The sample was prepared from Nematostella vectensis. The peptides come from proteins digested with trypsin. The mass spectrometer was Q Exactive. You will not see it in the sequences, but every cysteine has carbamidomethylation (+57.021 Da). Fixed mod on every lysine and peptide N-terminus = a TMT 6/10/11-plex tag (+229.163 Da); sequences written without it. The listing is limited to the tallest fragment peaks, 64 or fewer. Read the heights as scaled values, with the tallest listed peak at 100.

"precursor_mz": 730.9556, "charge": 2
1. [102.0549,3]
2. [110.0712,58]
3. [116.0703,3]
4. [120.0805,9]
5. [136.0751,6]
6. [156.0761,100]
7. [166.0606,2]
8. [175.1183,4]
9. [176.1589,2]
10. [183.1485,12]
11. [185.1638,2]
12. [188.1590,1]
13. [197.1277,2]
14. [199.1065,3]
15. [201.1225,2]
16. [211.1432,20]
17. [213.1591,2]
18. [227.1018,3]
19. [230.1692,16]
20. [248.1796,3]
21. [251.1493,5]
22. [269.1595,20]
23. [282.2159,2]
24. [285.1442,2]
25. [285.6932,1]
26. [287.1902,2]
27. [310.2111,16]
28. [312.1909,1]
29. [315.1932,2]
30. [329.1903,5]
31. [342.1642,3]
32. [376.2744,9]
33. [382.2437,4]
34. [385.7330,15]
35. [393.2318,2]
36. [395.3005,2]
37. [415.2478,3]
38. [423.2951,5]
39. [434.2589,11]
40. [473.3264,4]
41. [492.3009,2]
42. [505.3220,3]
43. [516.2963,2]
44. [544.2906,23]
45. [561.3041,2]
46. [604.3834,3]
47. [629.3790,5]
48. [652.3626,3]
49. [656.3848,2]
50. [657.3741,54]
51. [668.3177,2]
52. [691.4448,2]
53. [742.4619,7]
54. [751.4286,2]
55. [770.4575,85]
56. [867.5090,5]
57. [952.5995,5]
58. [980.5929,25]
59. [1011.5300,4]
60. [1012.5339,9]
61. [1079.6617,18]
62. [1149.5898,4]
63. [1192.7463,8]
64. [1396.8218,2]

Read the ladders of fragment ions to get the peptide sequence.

Precursor (2+) at m/z 730.9556: neutral mass 1459.897 Da.

The y series goes from the C-terminus, and its starting value is water plus a proton (19.018):
y1 156.0761: +137.0583 = H
y2 269.1595: +113.0834 = L/I
y3 382.2437: +113.0842 = L/I
y? 691.4448: +309.2011 = an unresolved gap
Step from the last y ion to MH+: 769.46 = an unresolved gap

From a start of one proton (1.007), the b ions read from the N-terminal end:
b1 287.1902: +286.1829 = G with the terminal +229.16
b2 415.2478: +128.0576 = Q
b3 544.2906: +129.0428 = E
b4 657.3741: +113.0835 = L/I
b5 770.4575: +113.0834 = L/I
b6 867.5090: +97.0515 = P
b7 980.5929: +113.0839 = L/I
b8 1079.6617: +99.0688 = V
b9 1192.7463: +113.0846 = L/I
Step from the final b ion to the whole peptide (MH+ - H2O): 250.15 = a gap that could be H + L/I

For the matched peptide, GQEIIPIVLIH, the calculated mass is 1459.897 Da. Telling L from I takes more than these masses.

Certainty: 99%
Assignments:
  156.0761 y1+
  269.1595 y2+
  382.2437 y3+
  691.4448 y6+
  287.1902 b1+
  415.2478 b2+
  544.2906 b3+
  657.3741 b4+
  770.4575 b5+
  867.5090 b6+
  980.5929 b7+
  1079.6617 b8+
  1192.7463 b9+
  251.1493 y2-H2O+
  516.2963 a3+
  629.3790 a4+
  742.4619 a5+
  952.5995 a7+
  183.1485 int IP-CO
  185.1638 int IV-CO
  211.1432 int IP
  213.1591 int IV
  310.2111 int PIV
  423.2951 int IPIV
  102.0549 imm E
  110.0712 imm H
  230.1692 cleaved tag